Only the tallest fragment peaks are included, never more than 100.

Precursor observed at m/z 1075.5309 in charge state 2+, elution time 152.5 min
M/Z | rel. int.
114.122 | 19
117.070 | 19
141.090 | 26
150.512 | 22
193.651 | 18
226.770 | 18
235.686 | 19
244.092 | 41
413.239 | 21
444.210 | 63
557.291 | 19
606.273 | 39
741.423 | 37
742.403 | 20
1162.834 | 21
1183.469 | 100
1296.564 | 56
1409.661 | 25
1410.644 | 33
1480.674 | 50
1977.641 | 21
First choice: SLQDIIAILGM(diox)DELSEQDK
Certainty: very low
Measured neutral mass: 2149.047 Da
Fragment ions: 244.092 -> QD internal, 413.239 -> DIIA internal, 444.210 -> b4, 557.291 -> b5, 606.273 -> y5, 741.423 -> b7, 1183.469 -> y10, 1296.564 -> y11, 1409.661 -> y12, 1480.674 -> y13

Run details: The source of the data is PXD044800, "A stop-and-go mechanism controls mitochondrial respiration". The sample derives from Saccharomyces cerevisiae. Sample conditions: material: mitochondria. enzyme=trypsin. The data come from Orbitrap Exploris 480.